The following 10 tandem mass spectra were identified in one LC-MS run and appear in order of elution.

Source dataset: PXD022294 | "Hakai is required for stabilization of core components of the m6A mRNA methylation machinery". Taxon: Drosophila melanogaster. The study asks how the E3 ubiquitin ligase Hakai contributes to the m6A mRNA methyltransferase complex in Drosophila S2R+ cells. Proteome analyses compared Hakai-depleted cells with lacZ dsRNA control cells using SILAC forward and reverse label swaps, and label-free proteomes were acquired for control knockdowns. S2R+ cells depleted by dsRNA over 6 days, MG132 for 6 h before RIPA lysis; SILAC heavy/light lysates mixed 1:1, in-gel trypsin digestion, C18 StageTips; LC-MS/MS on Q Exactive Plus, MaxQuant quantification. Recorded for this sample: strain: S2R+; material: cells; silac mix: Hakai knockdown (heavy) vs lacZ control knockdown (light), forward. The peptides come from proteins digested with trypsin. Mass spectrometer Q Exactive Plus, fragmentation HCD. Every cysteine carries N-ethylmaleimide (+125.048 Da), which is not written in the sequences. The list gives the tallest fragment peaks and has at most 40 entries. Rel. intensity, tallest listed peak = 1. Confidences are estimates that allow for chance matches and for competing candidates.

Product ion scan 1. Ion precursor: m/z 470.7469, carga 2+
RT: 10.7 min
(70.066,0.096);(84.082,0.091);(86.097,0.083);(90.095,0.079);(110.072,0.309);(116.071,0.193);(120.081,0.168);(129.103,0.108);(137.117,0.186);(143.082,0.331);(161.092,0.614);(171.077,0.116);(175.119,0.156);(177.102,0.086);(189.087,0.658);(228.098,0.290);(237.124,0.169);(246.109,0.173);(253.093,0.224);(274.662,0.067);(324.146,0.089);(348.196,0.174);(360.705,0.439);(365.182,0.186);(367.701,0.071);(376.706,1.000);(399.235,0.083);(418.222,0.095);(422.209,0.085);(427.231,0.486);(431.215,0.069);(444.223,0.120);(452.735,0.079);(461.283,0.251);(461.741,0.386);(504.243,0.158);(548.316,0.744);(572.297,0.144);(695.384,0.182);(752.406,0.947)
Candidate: STGFSGTKR - confident, 99%
Bond coverage: 6 of 8
What each peak is:
(70.066,0.096) = none;(84.082,0.091) = imm. K-NH3;(86.097,0.083) = none;(90.095,0.079) = none;(110.072,0.309) = none;(116.071,0.193) = none;(120.081,0.168) = imm. F;(129.103,0.108) = none;(137.117,0.186) = none;(143.082,0.331) = none;(161.092,0.614) = a2;(171.077,0.116) = b2-H2O;(175.119,0.156) = y1;(177.102,0.086) = none;(189.087,0.658) = b2;(228.098,0.290) = b3-H2O;(237.124,0.169) = none;(246.109,0.173) = b3;(253.093,0.224) = none;(274.662,0.067) = y5 2+;(324.146,0.089) = none;(348.196,0.174) = y6 2+;(360.705,0.439) = none;(365.182,0.186) = none;(367.701,0.071) = y7-H2O 2+;(376.706,1.000) = y7 2+;(399.235,0.083) = none;(418.222,0.095) = y8-H2O 2+;(422.209,0.085) = none;(427.231,0.486) = y8 2+;(431.215,0.069) = none;(444.223,0.120) = none;(452.735,0.079) = none;(461.283,0.251) = y4;(461.741,0.386) = prec-H2O 2+;(504.243,0.158) = none;(548.316,0.744) = y5;(572.297,0.144) = none;(695.384,0.182) = y6;(752.406,0.947) = y7

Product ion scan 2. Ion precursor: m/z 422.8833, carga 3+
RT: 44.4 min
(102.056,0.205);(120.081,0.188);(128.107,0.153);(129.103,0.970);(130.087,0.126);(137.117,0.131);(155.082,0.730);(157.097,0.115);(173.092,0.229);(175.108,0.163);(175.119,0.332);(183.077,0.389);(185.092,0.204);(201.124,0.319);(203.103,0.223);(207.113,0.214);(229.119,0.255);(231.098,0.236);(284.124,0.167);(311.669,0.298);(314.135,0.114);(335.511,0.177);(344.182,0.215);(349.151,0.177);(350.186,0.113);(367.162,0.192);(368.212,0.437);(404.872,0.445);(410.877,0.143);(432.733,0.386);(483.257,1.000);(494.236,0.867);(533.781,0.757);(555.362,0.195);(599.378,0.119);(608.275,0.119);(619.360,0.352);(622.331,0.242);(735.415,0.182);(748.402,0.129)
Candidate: EATTELKGFDR - confident, 99%
Bond coverage: 7 of 10
What each peak is:
(102.056,0.205) = a1;(120.081,0.188) = imm. F;(128.107,0.153) = none;(129.103,0.970) = none;(130.087,0.126) = none;(137.117,0.131) = none;(155.082,0.730) = none;(157.097,0.115) = none;(173.092,0.229) = a2;(175.108,0.163) = int. TT-CO;(175.119,0.332) = y1;(183.077,0.389) = b2-H2O;(185.092,0.204) = int. TT-H2O;(201.124,0.319) = none;(203.103,0.223) = int. TT;(207.113,0.214) = none;(229.119,0.255) = none;(231.098,0.236) = int. TE;(284.124,0.167) = b3-H2O;(311.669,0.298) = y5 2+;(314.135,0.114) = none;(335.511,0.177) = none;(344.182,0.215) = int. TEL;(349.151,0.177) = none;(350.186,0.113) = none;(367.162,0.192) = none;(368.212,0.437) = y6 2+;(404.872,0.445) = none;(410.877,0.143) = none;(432.733,0.386) = y7 2+;(483.257,1.000) = y8 2+;(494.236,0.867) = y4;(533.781,0.757) = y9 2+;(555.362,0.195) = none;(599.378,0.119) = none;(608.275,0.119) = none;(619.360,0.352) = none;(622.331,0.242) = y5;(735.415,0.182) = y6;(748.402,0.129) = none

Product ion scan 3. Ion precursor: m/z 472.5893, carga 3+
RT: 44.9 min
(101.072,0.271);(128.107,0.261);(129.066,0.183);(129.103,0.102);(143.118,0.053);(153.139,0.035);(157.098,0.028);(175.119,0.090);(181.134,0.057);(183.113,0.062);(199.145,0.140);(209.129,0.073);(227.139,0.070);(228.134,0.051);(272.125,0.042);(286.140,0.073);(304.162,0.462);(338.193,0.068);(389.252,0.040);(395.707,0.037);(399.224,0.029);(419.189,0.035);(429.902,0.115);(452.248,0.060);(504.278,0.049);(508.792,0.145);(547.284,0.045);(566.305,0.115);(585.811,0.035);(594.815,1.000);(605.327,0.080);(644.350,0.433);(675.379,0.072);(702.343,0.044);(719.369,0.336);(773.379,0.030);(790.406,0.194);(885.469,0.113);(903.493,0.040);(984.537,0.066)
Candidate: GAVGDLLDKKDER - confident, 99%
Bond coverage: 11 of 12
From protein: Protein Pixie (pix, Q9VSS1)
Position in protein: 190-202
Taxon: Drosophila melanogaster
What each peak is:
(101.072,0.271) = a2;(128.107,0.261) = none;(129.066,0.183) = b2;(129.103,0.102) = int. VG-CO;(143.118,0.053) = none;(153.139,0.035) = none;(157.098,0.028) = int. VG;(175.119,0.090) = y1;(181.134,0.057) = none;(183.113,0.062) = none;(199.145,0.140) = none;(209.129,0.073) = none;(227.139,0.070) = none;(228.134,0.051) = b3;(272.125,0.042) = int. VGD;(286.140,0.073) = int. GDL;(304.162,0.462) = y2;(338.193,0.068) = y5 2+;(389.252,0.040) = none;(395.707,0.037) = y6 2+;(399.224,0.029) = int. GDLL;(419.189,0.035) = y3;(429.902,0.115) = y11 3+;(452.248,0.060) = y7 2+;(504.278,0.049) = none;(508.792,0.145) = y8 2+;(547.284,0.045) = y4;(566.305,0.115) = y9 2+;(585.811,0.035) = y10-H2O 2+;(594.815,1.000) = y10 2+;(605.327,0.080) = none;(644.350,0.433) = y11 2+;(675.379,0.072) = y5;(702.343,0.044) = none;(719.369,0.336) = none;(773.379,0.030) = y6-NH3;(790.406,0.194) = y6;(885.469,0.113) = none;(903.493,0.040) = y7;(984.537,0.066) = none

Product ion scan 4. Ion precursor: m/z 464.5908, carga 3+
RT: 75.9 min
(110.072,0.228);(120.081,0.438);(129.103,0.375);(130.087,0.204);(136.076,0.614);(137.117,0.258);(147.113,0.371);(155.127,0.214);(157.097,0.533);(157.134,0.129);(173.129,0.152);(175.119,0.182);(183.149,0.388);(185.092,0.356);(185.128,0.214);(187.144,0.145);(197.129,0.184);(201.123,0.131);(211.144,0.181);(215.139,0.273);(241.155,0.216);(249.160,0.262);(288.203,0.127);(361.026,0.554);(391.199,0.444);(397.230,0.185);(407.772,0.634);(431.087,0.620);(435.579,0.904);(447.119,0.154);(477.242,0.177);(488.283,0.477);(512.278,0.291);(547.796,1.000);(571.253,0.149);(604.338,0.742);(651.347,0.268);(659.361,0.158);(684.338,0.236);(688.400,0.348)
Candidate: SPIATEVRDLYK - fairly confident, 90%
Bond coverage: 6 of 11
From protein: Lipid scramblase CLPTM1L (Dmel\CG4332, Q9VYG3)
Position in protein: 61-72
Taxon: Drosophila melanogaster
What each peak is:
(110.072,0.228) = none;(120.081,0.438) = none;(129.103,0.375) = y1-H2O;(130.087,0.204) = y1-NH3;(136.076,0.614) = imm. Y;(137.117,0.258) = none;(147.113,0.371) = y1;(155.127,0.214) = none;(157.097,0.533) = a2;(157.134,0.129) = none;(173.129,0.152) = none;(175.119,0.182) = none;(183.149,0.388) = none;(185.092,0.356) = b2;(185.128,0.214) = none;(187.144,0.145) = none;(197.129,0.184) = none;(201.123,0.131) = none;(211.144,0.181) = none;(215.139,0.273) = none;(241.155,0.216) = none;(249.160,0.262) = none;(288.203,0.127) = none;(361.026,0.554) = none;(391.199,0.444) = none;(397.230,0.185) = y6 2+;(407.772,0.634) = none;(431.087,0.620) = none;(435.579,0.904) = y11 3+;(447.119,0.154) = none;(477.242,0.177) = none;(488.283,0.477) = none;(512.278,0.291) = y8 2+;(547.796,1.000) = y9 2+;(571.253,0.149) = none;(604.338,0.742) = y10 2+;(651.347,0.268) = none;(659.361,0.158) = none;(684.338,0.236) = none;(688.400,0.348) = none

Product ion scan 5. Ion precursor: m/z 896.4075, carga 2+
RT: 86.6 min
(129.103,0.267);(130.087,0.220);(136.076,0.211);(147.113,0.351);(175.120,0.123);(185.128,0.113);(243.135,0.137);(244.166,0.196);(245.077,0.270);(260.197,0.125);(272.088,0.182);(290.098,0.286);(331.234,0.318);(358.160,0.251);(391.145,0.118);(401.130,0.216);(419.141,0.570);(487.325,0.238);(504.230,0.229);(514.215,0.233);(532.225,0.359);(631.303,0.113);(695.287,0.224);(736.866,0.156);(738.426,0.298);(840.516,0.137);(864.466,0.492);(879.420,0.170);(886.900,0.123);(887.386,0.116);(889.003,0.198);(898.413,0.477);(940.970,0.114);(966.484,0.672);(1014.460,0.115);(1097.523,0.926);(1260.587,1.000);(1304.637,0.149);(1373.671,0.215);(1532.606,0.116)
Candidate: SSDELYMCGGHGVAIK - confident, 99%
Bond coverage: 10 of 15
From protein: Ligatin (eIF2D, Q9GU72)
Position in protein: 153-168
Taxon: Drosophila melanogaster
What each peak is:
(129.103,0.267) = y1-H2O;(130.087,0.220) = y1-NH3;(136.076,0.211) = imm. Y;(147.113,0.351) = y1;(175.120,0.123) = none;(185.128,0.113) = int. AI;(243.135,0.137) = int. EL;(244.166,0.196) = none;(245.077,0.270) = int. DE;(260.197,0.125) = y2;(272.088,0.182) = b3-H2O;(290.098,0.286) = b3;(331.234,0.318) = y3;(358.160,0.251) = int. DEL;(391.145,0.118) = a4;(401.130,0.216) = b4-H2O;(419.141,0.570) = b4;(487.325,0.238) = y5;(504.230,0.229) = a5;(514.215,0.233) = b5-H2O;(532.225,0.359) = b5;(631.303,0.113) = none;(695.287,0.224) = b6;(736.866,0.156) = none;(738.426,0.298) = y8;(840.516,0.137) = none;(864.466,0.492) = none;(879.420,0.170) = none;(886.900,0.123) = none;(887.386,0.116) = none;(889.003,0.198) = none;(898.413,0.477) = none;(940.970,0.114) = none;(966.484,0.672) = y9;(1014.460,0.115) = none;(1097.523,0.926) = y10;(1260.587,1.000) = y11;(1304.637,0.149) = none;(1373.671,0.215) = y12;(1532.606,0.116) = b14

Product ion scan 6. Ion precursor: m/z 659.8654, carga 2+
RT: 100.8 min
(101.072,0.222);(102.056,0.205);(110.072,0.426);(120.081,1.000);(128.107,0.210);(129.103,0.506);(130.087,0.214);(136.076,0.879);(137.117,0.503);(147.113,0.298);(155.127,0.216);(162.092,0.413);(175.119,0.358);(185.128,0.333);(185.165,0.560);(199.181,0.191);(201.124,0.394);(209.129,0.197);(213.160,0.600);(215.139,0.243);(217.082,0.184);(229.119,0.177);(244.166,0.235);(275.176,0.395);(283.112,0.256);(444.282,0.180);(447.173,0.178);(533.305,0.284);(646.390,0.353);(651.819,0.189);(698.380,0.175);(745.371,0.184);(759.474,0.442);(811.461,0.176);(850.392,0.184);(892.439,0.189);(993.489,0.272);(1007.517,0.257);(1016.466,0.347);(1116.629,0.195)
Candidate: TTDEILLSATVR - fairly confident, 90%
Bond coverage: 6 of 11
From protein: Sorting nexin 6, isoform B (Snx6, M9NDI3)
Position in protein: 236-247
Taxon: Drosophila melanogaster
What each peak is:
(101.072,0.222) = none;(102.056,0.205) = imm. E;(110.072,0.426) = none;(120.081,1.000) = none;(128.107,0.210) = none;(129.103,0.506) = none;(130.087,0.214) = none;(136.076,0.879) = none;(137.117,0.503) = none;(147.113,0.298) = none;(155.127,0.216) = none;(162.092,0.413) = none;(175.119,0.358) = y1;(185.128,0.333) = none;(185.165,0.560) = none;(199.181,0.191) = none;(201.124,0.394) = none;(209.129,0.197) = none;(213.160,0.600) = none;(215.139,0.243) = none;(217.082,0.184) = none;(229.119,0.177) = none;(244.166,0.235) = none;(275.176,0.395) = none;(283.112,0.256) = none;(444.282,0.180) = none;(447.173,0.178) = b4;(533.305,0.284) = y5;(646.390,0.353) = y6;(651.819,0.189) = none;(698.380,0.175) = none;(745.371,0.184) = none;(759.474,0.442) = y7;(811.461,0.176) = none;(850.392,0.184) = none;(892.439,0.189) = none;(993.489,0.272) = none;(1007.517,0.257) = none;(1016.466,0.347) = none;(1116.629,0.195) = y10

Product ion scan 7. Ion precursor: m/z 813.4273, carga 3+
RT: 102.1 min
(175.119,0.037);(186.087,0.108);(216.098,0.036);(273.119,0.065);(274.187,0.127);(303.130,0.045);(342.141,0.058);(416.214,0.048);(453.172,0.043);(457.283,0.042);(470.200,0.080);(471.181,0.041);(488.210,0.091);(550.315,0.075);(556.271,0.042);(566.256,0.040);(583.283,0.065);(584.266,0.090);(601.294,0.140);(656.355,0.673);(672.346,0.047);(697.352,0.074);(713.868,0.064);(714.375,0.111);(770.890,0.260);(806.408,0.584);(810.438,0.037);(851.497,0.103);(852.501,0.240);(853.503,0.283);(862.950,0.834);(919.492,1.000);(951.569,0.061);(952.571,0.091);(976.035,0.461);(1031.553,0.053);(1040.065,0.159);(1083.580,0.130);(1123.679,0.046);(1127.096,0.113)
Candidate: ANSSQIILANDPDADRLAVAEVR - confident, 99%
Bond coverage: 14 of 22
From protein: AT28824p (Pgm2a, Q86NU8)
Position in protein: 338-360
Taxon: Drosophila melanogaster
What each peak is:
(175.119,0.037) = y1;(186.087,0.108) = b2;(216.098,0.036) = int. SQ;(273.119,0.065) = b3;(274.187,0.127) = y2;(303.130,0.045) = int. SSQ;(342.141,0.058) = b4-H2O;(416.214,0.048) = int. SSQI;(453.172,0.043) = none;(457.283,0.042) = y8 2+;(470.200,0.080) = b5-H2O;(471.181,0.041) = b5-NH3;(488.210,0.091) = b5;(550.315,0.075) = y10 2+;(556.271,0.042) = none;(566.256,0.040) = none;(583.283,0.065) = b6-H2O;(584.266,0.090) = b6-NH3;(601.294,0.140) = b6;(656.355,0.673) = y12 2+;(672.346,0.047) = none;(697.352,0.074) = b7-NH3;(713.868,0.064) = y13 2+;(714.375,0.111) = b7;(770.890,0.260) = y14 2+;(806.408,0.584) = y15 2+;(810.438,0.037) = b8-NH3;(851.497,0.103) = none;(852.501,0.240) = none;(853.503,0.283) = none;(862.950,0.834) = y16 2+;(919.492,1.000) = y17 2+;(951.569,0.061) = none;(952.571,0.091) = none;(976.035,0.461) = y18 2+;(1031.553,0.053) = y19-NH3 2+;(1040.065,0.159) = y19 2+;(1083.580,0.130) = y20 2+;(1123.679,0.046) = none;(1127.096,0.113) = y21 2+

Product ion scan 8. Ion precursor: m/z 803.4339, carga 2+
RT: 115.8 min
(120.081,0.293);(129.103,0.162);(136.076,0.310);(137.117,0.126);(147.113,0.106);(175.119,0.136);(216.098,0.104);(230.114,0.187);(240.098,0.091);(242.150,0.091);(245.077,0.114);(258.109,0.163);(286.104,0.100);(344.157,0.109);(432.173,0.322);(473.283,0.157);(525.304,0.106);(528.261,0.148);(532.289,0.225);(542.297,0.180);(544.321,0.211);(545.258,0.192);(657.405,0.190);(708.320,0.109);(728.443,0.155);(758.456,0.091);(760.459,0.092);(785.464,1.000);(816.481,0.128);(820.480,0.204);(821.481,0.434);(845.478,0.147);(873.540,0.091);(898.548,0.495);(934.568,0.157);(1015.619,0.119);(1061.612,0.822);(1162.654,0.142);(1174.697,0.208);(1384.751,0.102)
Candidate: SSEQIYLGALAAQVR - confident, 99%
Bond coverage: 9 of 14
From protein: Conserved oligomeric Golgi complex subunit 6 (Cog6, Q9V564)
Position in protein: 385-399
Taxon: Drosophila melanogaster
What each peak is:
(120.081,0.293) = none;(129.103,0.162) = none;(136.076,0.310) = imm. Y;(137.117,0.126) = none;(147.113,0.106) = none;(175.119,0.136) = y1;(216.098,0.104) = none;(230.114,0.187) = int. EQ-CO;(240.098,0.091) = int. EQ-H2O;(242.150,0.091) = int. QI;(245.077,0.114) = none;(258.109,0.163) = int. EQ;(286.104,0.100) = b3-H2O;(344.157,0.109) = none;(432.173,0.322) = b4;(473.283,0.157) = y4;(525.304,0.106) = none;(528.261,0.148) = none;(532.289,0.225) = none;(542.297,0.180) = none;(544.321,0.211) = y5;(545.258,0.192) = b5;(657.405,0.190) = y6;(708.320,0.109) = b6;(728.443,0.155) = y7;(758.456,0.091) = none;(760.459,0.092) = none;(785.464,1.000) = y8;(816.481,0.128) = none;(820.480,0.204) = none;(821.481,0.434) = none;(845.478,0.147) = none;(873.540,0.091) = none;(898.548,0.495) = y9;(934.568,0.157) = none;(1015.619,0.119) = none;(1061.612,0.822) = y10;(1162.654,0.142) = none;(1174.697,0.208) = y11;(1384.751,0.102) = none

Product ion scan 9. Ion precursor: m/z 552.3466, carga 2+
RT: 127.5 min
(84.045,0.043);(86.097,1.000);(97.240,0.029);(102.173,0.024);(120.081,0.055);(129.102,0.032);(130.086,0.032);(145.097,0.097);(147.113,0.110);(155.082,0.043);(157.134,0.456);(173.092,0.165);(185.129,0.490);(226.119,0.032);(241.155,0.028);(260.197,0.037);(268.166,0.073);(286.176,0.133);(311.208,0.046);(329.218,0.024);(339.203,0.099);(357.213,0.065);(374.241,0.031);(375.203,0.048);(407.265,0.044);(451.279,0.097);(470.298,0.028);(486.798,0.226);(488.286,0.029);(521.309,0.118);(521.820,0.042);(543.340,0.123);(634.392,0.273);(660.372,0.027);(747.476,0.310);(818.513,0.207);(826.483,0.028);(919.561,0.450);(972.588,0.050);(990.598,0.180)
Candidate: IATAILNFIK - confident, 99%
Bond coverage: 9 of 9
From protein: Protein sly1 homolog (Slh, Q24179)
Position in protein: 389-398
Taxon: Drosophila melanogaster
What each peak is:
(84.045,0.043) = none;(86.097,1.000) = imm. L/I;(97.240,0.029) = none;(102.173,0.024) = none;(120.081,0.055) = imm. F;(129.102,0.032) = y1-H2O;(130.086,0.032) = y1-NH3;(145.097,0.097) = int. AT-CO;(147.113,0.110) = y1;(155.082,0.043) = int. AT-H2O;(157.134,0.456) = a2;(173.092,0.165) = int. AT;(185.129,0.490) = b2;(226.119,0.032) = none;(241.155,0.028) = none;(260.197,0.037) = y2;(268.166,0.073) = b3-H2O;(286.176,0.133) = b3;(311.208,0.046) = none;(329.218,0.024) = a4;(339.203,0.099) = b4-H2O;(357.213,0.065) = b4;(374.241,0.031) = y6 2+;(375.203,0.048) = int. LNF;(407.265,0.044) = y3;(451.279,0.097) = y8-H2O 2+;(470.298,0.028) = b5;(486.798,0.226) = y9-H2O 2+;(488.286,0.029) = int. ILNF;(521.309,0.118) = y4;(521.820,0.042) = none;(543.340,0.123) = prec-H2O 2+;(634.392,0.273) = y5;(660.372,0.027) = none;(747.476,0.310) = y6;(818.513,0.207) = y7;(826.483,0.028) = b8-H2O;(919.561,0.450) = y8;(972.588,0.050) = y9-H2O;(990.598,0.180) = y9

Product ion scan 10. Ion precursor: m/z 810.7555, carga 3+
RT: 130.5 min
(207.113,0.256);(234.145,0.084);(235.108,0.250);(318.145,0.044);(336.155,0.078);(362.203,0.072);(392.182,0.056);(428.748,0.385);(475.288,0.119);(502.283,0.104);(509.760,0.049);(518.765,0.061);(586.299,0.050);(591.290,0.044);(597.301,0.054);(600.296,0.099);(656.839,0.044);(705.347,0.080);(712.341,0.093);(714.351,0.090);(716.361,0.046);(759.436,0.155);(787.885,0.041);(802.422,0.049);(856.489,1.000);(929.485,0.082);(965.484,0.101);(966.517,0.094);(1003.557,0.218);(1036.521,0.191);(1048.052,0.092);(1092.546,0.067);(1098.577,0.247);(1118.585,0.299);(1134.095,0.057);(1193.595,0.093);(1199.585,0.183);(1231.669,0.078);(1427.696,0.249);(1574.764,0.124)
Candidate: YATYGRPGVAYLDFPGNILQSK - confident, 99%
Bond coverage: 15 of 21
From protein: 2-hydroxyacyl-CoA lyase (Hacl, Q7K3B7)
Position in protein: 147-168
Taxon: Drosophila melanogaster
What each peak is:
(207.113,0.256) = a2;(234.145,0.084) = y2;(235.108,0.250) = b2;(318.145,0.044) = b3-H2O;(336.155,0.078) = b3;(362.203,0.072) = y3;(392.182,0.056) = int. YLD;(428.748,0.385) = y8 2+;(475.288,0.119) = y4;(502.283,0.104) = y9 2+;(509.760,0.049) = b10-H2O 2+;(518.765,0.061) = b10 2+;(586.299,0.050) = none;(591.290,0.044) = b11-H2O 2+;(597.301,0.054) = none;(600.296,0.099) = b11 2+;(656.839,0.044) = b12 2+;(705.347,0.080) = b13-H2O 2+;(712.341,0.093) = b6;(714.351,0.090) = b13 2+;(716.361,0.046) = none;(759.436,0.155) = y7;(787.885,0.041) = b14 2+;(802.422,0.049) = y15-H2O 2+;(856.489,1.000) = y8;(929.485,0.082) = none;(965.484,0.101) = b9;(966.517,0.094) = y18 2+;(1003.557,0.218) = y9;(1036.521,0.191) = b10;(1048.052,0.092) = y19 2+;(1092.546,0.067) = none;(1098.577,0.247) = y20 2+;(1118.585,0.299) = y10;(1134.095,0.057) = y21 2+;(1193.595,0.093) = none;(1199.585,0.183) = b11;(1231.669,0.078) = y11;(1427.696,0.249) = b13;(1574.764,0.124) = b14